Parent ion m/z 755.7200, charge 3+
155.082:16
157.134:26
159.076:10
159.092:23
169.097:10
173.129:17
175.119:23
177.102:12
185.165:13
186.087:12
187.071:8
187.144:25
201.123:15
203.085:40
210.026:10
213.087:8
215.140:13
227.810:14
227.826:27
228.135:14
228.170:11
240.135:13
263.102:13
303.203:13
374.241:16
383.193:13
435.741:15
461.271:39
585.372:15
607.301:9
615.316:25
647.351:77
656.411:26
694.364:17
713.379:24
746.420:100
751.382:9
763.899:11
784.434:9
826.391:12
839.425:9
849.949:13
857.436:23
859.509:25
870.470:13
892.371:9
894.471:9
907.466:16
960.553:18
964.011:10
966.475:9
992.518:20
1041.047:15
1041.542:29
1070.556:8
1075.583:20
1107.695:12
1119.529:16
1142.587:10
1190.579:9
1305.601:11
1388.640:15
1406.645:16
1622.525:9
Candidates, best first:
#1 VKLSNGEEFDADTIVWSAGVK	confident
Theoretical neutral mass: 2264.1325 Da
Error: +2.5 ppm
Share of listed intensity explained: 40%
Bond coverage: 11 of 20
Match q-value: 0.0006
Measured neutral mass: 2264.138 Da
Matched peaks: 159.092 Imm-W | 228.135 int. AGV | 228.170 b(2) | 303.203 y(3) | 374.241 y(4) | 461.271 y(5) | 647.351 y(6) | 746.420 y(7) | 839.425 b(8)-H2O | 857.436 b(8) | 859.509 y(8) | 960.553 y(9) | 1075.583 y(10) | 1119.529 b(10) | 1190.579 b(11) | 1305.601 b(12) | 1388.640 b(13)-H2O | 1406.645 b(13)

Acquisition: Experimental condition: material: bacterial colonies isolated from retail chicken meat; medium: selective agar, microaerobic, 37 °C; extract: whole-cell lysate, in-gel trypsin digest. The proteins were cleaved with trypsin. The mass spectrometer used for acquisition was Orbitrap Exploris 240.